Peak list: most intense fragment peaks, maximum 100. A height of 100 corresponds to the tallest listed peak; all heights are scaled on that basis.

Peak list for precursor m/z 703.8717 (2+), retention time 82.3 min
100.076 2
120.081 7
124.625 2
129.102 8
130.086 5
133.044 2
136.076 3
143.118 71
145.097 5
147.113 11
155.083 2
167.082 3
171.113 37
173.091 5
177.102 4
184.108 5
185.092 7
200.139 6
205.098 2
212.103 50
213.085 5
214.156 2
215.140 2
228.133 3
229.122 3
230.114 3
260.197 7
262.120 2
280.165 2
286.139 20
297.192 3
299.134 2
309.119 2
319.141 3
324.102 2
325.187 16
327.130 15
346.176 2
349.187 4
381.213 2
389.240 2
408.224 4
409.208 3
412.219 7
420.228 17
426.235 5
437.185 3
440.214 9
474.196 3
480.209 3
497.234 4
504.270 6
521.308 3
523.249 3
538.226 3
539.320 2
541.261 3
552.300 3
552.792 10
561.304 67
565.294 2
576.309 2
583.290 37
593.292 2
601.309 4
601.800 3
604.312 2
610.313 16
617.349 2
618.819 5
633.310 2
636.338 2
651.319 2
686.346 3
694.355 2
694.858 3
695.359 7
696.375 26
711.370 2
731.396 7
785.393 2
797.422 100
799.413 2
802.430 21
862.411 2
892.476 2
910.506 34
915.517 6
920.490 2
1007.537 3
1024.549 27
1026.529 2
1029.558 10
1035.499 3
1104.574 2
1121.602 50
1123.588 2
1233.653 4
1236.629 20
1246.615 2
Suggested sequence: GIDPNITIYC[+57.0215]LK [very high]
Formula: C63H103N15O19S | Theoretical neutral mass: 1405.7275 Da | Error: +0.9 ppm | Matched intensity: 76% | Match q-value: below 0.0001 | Organism: Bacteroides intestinalis | Neutral mass: 1405.729 Da | Stretches of unproven order: G1-I2
Peak annotations:
ion	m/z
y1	147.113
y2	260.197
y3	420.228
y4	583.290
y5	696.375
y6	797.422
y7	910.506
y8	1024.549
y9	1121.602
y9(2+)	561.304
y10	1236.629
y10(2+)	618.819
b2	171.113
b3	286.139
b5	497.234
b7	711.370
y1-H2O	129.102
y1-NH3	130.086
y8-NH3(2+)	504.270
y9-NH3	1104.574
y9-H2O(2+)	552.300
y9-NH3(2+)	552.792
b5-NH3	480.209
b6-NH3	593.292
a2	143.118
prec-NH3(2+)	695.359
internal PN-CO	184.108
internal NI-CO	200.139
internal PN	212.103
internal IT	215.140
internal NI	228.133
internal YC[+57.0215]	324.102
internal PNI	325.187
internal DPN	327.130
internal PNIT	426.235
internal IYC[+57.0215]	437.185
internal IDPN	440.214
internal PNITI	539.320
imm(C(cam))	133.044
imm(Y)	136.076
Probable co-eluting peptide: ATGFNIANIDLEK (2+, m/z 703.37): b2 173.091, b3 230.114, y3 389.240, b6 604.312, y5 617.349, y6 731.396, y7 802.430, y8 915.517, y9 1029.558, y11 1233.653

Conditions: The protein sample was treated with trypsin for digestion. Acquisition details: instrument Orbitrap Exploris 480, fragmentation HCD.